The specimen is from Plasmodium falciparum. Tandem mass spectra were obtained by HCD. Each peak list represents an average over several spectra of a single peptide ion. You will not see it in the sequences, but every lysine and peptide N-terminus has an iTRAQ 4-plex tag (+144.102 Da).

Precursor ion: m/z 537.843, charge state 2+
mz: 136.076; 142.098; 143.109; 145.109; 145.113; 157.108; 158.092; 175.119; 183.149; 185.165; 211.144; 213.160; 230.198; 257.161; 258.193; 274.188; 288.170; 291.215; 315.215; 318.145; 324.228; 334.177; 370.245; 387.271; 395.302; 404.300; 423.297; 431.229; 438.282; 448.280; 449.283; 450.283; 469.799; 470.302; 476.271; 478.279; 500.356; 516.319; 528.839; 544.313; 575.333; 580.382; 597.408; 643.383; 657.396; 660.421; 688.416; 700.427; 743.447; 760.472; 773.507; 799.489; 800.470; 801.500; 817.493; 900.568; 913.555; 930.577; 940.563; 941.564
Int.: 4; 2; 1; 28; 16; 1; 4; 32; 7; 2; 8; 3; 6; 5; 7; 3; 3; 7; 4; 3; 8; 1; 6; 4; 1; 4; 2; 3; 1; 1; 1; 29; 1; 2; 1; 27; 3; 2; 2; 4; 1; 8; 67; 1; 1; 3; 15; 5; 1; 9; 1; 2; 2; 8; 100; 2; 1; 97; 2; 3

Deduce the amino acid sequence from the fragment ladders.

The precursor ion at m/z 537.843 carries charge 2+, so its neutral mass is 1073.671 Da.

y series (read from the C-terminus; start 19.018, water plus a proton):
y1 175.119: +156.101 = R
y2 274.188: +99.069 = V
y3 387.271: +113.083 = L/I
y4 500.356: +113.085 = L/I
y5 597.408: +97.052 = P
y6 760.472: +163.064 = Y
y7 817.493: +57.021 = G
From the end of the y ladder to the whole peptide (MH+): 257.19 = L/I with the terminal +144.10

Series: b; read from: N-terminus; start: a proton (1.007):
b1 258.193: +257.186 = L/I with the terminal +144.10
b2 315.215: +57.022 = G
b3 478.279: +163.064 = Y
b4 575.333: +97.054 = P
b5 688.416: +113.083 = L/I
b6 801.500: +113.084 = L/I
b7 900.568: +99.068 = V
How far from the last b ion to MH+ minus water? 156.10 = R

IGYPILVR, calculated mass 1073.672 Da, is the peptide that was matched. The masses do not tell L from I, so that choice is not read from the ladders.

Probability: 0.99
Annotation: y(1)+ +R at 175.12, y(2)+ +V at 274.19, y(3)+ +L at 387.27, y(4)+ +I at 500.36, y(5)+ +P at 597.41, y(6)+ +Y at 760.47, y(7)+ +G at 817.49, b(1)+ +I at 258.19, b(2)+ +G at 315.22, b(3)+ +Y at 478.28, b(4)+ +P at 575.33, b(5)+ +I at 688.42, b(6)+ +L at 801.50, b(7)+ +V at 900.57, y(1)-H2O+ at 157.11, y(1)-NH3+ at 158.09, y(2)-NH3+ at 257.16, y(3)-NH3+ at 370.25, y(5)-NH3+ at 580.38, y(6)-NH3+ at 743.45, y(7)-NH3+ at 800.47, a(1)+ at 230.20, a(3)+ at 450.28, a(5)+ at 660.42, a(6)+ at 773.51, prec-H2O++ at 528.84, internal PI-CO at 183.15, internal LV-CO at 185.17, internal PI at 211.14, internal LV at 213.16, internal GYP at 318.15, internal PIL at 324.23, internal PILV at 423.30, internal GYPI at 431.23, imm(Y) at 136.08, intact tag at 145.11